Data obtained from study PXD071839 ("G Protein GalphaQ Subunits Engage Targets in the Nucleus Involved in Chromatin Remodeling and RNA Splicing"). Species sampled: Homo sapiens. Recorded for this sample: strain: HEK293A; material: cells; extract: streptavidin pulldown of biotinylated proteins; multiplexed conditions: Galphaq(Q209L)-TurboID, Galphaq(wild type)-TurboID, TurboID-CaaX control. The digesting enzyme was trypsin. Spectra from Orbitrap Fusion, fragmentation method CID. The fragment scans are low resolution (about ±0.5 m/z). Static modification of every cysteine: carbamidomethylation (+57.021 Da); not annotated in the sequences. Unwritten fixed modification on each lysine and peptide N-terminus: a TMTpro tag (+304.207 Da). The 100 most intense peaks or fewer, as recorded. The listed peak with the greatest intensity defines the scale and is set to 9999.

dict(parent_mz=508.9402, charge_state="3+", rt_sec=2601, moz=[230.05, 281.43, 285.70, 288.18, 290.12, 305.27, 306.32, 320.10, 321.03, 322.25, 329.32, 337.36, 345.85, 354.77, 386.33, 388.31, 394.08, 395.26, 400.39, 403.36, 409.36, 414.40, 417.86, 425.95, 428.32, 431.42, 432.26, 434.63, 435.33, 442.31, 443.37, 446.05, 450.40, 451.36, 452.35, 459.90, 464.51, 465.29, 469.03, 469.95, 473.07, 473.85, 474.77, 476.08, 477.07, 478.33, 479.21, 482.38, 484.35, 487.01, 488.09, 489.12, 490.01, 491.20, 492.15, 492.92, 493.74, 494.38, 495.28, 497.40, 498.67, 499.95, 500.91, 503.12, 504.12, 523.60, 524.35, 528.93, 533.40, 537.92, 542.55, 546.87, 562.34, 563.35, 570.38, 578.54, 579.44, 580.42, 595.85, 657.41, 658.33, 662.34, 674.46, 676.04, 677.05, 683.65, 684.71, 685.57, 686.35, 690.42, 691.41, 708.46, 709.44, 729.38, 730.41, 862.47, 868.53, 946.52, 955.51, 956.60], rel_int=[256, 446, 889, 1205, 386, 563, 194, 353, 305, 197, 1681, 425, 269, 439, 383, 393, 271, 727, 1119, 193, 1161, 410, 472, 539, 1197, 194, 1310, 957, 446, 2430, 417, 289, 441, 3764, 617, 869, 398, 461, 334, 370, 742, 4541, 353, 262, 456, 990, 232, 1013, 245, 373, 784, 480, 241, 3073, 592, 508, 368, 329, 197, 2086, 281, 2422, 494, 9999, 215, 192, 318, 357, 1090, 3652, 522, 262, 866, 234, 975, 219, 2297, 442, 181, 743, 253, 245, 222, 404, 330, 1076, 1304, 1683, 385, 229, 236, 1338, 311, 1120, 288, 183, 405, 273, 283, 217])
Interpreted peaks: 451.36 [y1 +K], 579.44 [y2 +Q], 708.46 [y3 +E], 868.53 [y4 +C], 434.63 [y4 2+], 955.51 [y5 +S], 478.33 [y5 2+], 442.31 [b1 +H], 570.38 [b2 +Q], 285.70 [b2 2+], 657.41 [b3 +S], 329.32 [b3 2+], 409.36 [b4 2+ +C], 946.52 [b5 +E], 473.85 [b5 2+], 537.92 [b6 2+ +Q], 562.34 [y2-NH3], 690.42 [y3-H2O], 533.40 [y6-H2O 2+], 400.39 [b4-H2O 2+], 503.12 [parent-H2O 3+], 443.37 [b1 M+1], 452.35 [y1 M+1], 563.35 [y2-NH3 M+1], 580.42 [y2 M+1], 658.33 [b3 M+1], 709.44 [y3 M+1], 956.60 [y5 M+1]
Putative peptide: HQSCEQK (very high)
Modifications: only the fixed ones | Formula: C51[13C]14H107N15[15N]4O20S | Precursor mass error: -1.6 ppm | Matched intensity: 51% | Backbone bonds with an ion: 6 of 6 | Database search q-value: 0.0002 | Species: Homo sapiens